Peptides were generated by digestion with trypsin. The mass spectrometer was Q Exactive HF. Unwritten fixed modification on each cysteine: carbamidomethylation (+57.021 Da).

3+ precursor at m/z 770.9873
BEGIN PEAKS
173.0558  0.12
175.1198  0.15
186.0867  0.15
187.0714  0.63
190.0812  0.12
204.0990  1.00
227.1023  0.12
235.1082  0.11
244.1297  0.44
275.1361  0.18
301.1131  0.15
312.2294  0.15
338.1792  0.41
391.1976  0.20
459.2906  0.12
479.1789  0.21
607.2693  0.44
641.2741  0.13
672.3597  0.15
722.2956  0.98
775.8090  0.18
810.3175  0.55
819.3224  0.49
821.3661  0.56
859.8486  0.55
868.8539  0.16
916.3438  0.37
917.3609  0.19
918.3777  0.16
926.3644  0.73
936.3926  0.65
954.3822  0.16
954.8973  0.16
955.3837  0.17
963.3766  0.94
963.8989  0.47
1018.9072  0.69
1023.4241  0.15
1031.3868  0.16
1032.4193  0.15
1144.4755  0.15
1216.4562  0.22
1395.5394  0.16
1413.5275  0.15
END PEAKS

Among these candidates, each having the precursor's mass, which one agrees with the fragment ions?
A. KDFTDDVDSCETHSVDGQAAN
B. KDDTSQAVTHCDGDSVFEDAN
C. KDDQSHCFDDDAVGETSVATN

It is A, KDFTDDVDSCETHSVDGQAAN. Ion matches (b and y): 16 for A, 3 for B and 2 for C.

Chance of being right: 0.99
Assigned peaks:
173.06 int(DG)
186.09 y2-H2O
187.07 y2-NH3
204.10 y2
227.10 b2-NH3
244.13 b2
275.14 y3
301.11 int(DGQ)
391.20 b3
479.18 int(DFTD)
607.27 b5
722.30 b6
775.81 b13^2+
810.32 b14-H2O^2+
819.32 b14^2+
821.37 b7
859.85 b15-H2O^2+
868.85 b15^2+
917.36 b16-H2O^2+
918.38 b8-H2O
926.36 b16^2+
936.39 b8
954.90 b17^2+
1018.91 b18^2+
1023.42 b9
1395.54 b12-H2O
1413.53 b12